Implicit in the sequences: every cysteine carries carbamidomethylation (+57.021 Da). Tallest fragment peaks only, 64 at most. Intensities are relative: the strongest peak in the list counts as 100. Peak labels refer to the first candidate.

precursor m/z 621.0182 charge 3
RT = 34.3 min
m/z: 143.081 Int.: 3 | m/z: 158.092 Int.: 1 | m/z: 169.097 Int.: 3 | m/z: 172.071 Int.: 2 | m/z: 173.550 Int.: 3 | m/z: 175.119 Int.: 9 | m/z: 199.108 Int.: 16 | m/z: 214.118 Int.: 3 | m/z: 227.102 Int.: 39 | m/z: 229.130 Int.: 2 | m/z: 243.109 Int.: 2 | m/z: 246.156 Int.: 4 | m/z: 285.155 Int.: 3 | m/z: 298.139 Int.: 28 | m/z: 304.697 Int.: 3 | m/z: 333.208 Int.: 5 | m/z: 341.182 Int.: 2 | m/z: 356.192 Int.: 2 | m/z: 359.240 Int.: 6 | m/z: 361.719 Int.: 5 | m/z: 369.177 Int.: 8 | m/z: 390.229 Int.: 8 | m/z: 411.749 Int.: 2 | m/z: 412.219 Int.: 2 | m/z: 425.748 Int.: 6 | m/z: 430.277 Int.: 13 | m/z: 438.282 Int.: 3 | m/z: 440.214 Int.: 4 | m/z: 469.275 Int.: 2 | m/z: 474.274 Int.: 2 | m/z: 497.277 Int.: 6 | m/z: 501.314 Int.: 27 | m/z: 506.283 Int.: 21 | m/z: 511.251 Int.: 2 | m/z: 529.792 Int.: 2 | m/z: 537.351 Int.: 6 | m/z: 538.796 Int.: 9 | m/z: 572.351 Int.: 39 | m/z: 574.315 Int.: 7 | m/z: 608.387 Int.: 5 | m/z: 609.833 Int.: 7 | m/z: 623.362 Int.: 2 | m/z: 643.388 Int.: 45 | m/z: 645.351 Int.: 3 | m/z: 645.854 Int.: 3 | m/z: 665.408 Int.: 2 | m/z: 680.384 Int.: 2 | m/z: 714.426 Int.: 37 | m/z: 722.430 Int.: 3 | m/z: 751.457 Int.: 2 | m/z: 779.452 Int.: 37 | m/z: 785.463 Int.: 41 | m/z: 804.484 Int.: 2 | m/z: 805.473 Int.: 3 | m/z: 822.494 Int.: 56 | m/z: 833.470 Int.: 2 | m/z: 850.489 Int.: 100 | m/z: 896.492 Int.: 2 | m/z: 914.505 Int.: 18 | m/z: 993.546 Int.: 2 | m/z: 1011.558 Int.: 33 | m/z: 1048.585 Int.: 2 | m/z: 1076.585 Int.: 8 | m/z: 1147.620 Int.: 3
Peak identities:
| m/z | ion |
|---|---|
| 175.12 | y(1) |
| 246.16 | y(2) |
| 359.24 | y(3) |
| 430.28 | y(4) |
| 501.31 | y(5) |
| 572.35 | y(6) |
| 643.39 | y(7) |
| 714.43 | y(8) |
| 785.46 | y(9) |
| 914.51 | y(10) |
| 1011.56 | y(11) |
| 506.28 | y(11)++ |
| 438.28 | b(4) |
| 537.35 | b(5) |
| 608.39 | b(6) |
| 304.70 | b(6)++ |
| 665.41 | b(7) |
| 333.21 | b(7)++ |
| 722.43 | b(8) |
| 361.72 | b(8)++ |
| 779.45 | b(9) |
| 390.23 | b(9)++ |
| 850.49 | b(10) |
| 425.75 | b(10)++ |
| 474.27 | b(11)++ |
| 1076.59 | b(12) |
| 538.80 | b(12)++ |
| 1147.62 | b(13) |
| 574.32 | b(13)++ |
| 609.83 | b(14)++ |
| 645.35 | b(15)++ |
| 158.09 | y(1)-NH3 |
| 229.13 | y(2)-NH3 |
| 896.49 | y(10)-H2O |
| 993.55 | y(11)-H2O |
| 497.28 | y(11)-H2O++ |
| 833.47 | b(10)-NH3 |
| 529.79 | b(12)-H2O++ |
| 751.46 | a(9) |
| 822.49 | a(10) |
| 1048.59 | a(12) |
| 143.08 | internal AA |
| 169.10 | internal PA |
| 172.07 | internal GGG |
| 199.11 | internal PE-CO |
| 214.12 | internal AAA |
| 227.10 | internal PE |
| 243.11 | internal AGGG |
| 285.16 | internal VAGG |
| 298.14 | internal APE |
| 369.18 | internal APEA |
| 440.21 | internal PEAAA |
| 511.25 | internal PEAAAA |
| 645.85 | b(15)++ isotope |
Plausible peptides:
  RPALVAGGGAPEAAAAAALAR (confident, 99%)
PTMs: none; Formula: C80H137N27O24; Explained intensity: 97%; Order not fixed by the main ion series: R1-L4

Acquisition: Digestion enzyme: trypsin. Data acquired on Orbitrap Fusion.